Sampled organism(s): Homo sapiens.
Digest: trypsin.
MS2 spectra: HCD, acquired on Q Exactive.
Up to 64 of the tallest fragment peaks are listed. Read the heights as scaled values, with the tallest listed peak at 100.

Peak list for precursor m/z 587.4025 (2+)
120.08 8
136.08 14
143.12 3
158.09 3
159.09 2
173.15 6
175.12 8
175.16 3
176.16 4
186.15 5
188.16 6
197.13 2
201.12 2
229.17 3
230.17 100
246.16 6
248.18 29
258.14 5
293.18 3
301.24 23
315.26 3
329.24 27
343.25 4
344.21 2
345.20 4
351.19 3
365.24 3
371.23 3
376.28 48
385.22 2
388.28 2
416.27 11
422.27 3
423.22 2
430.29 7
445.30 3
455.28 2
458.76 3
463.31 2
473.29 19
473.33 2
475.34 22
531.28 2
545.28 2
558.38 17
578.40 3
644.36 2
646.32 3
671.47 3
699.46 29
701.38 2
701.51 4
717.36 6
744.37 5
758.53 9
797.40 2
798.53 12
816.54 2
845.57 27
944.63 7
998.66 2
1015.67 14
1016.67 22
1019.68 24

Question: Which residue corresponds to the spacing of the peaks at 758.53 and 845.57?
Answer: Taking the difference yields 87.04, in agreement with serine (S), residue mass 87.03.

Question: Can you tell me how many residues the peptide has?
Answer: Number of residues: 7.

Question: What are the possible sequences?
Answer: (tmt)-VSGILVK(tmt) (prob. 0.95)

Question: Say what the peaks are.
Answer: intact tag 230.17 | y1 376.28 | b5 699.46 | y6 845.57 | b1 329.24 | a1 301.24 | y2 475.34 | b3 473.29 | b6 798.53 | b2 416.27 | y5 758.53 | internal SGI 258.14 | y4 701.51 | internal SGIL 371.23 | a5 671.47 | prec-H2O++ 578.40 | a3 445.30 | a2 388.28 | b3-H2O 455.28

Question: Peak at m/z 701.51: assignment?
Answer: The ion y4 accounts for m/z 701.51: the last 4 residues (ILVK), charge 1+.

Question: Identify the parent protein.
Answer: Cleavage and polyadenylation specificity factor subunit 3 (CPSF3, Q9UKF6), residues 481 to 487.

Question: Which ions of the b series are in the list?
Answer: b1, b2, b3, b5 and b6.